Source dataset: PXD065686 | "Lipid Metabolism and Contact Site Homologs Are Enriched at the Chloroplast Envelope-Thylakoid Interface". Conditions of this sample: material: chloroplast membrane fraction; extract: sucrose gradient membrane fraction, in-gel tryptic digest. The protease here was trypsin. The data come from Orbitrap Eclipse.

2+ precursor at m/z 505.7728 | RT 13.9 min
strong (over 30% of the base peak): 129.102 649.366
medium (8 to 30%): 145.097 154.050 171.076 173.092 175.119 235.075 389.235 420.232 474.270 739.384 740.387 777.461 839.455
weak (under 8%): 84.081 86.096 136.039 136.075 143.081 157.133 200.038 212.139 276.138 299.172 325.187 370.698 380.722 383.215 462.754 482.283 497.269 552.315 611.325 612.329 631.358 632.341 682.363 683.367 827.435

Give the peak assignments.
{"y1": 175.119, "y3": 383.215, "y4": 482.283, "y5": 611.325, "y6": 682.363, "y7": 739.384, "b2": 173.092, "a2": 145.097}

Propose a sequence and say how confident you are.
TAVGAEVAHR
Assignment confidence: 0.99
Other candidates: none in contention

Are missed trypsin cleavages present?
No site was missed.

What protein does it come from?
Mitochondrial porin (KIW84_011940, A0A9D5BGC6, Pisum sativum), residues 196 to 205 (other genes whose proteins hold it: 1).

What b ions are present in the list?
b2.

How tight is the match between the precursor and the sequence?
We calculate m/z 505.7725, so the error is +0.5 ppm.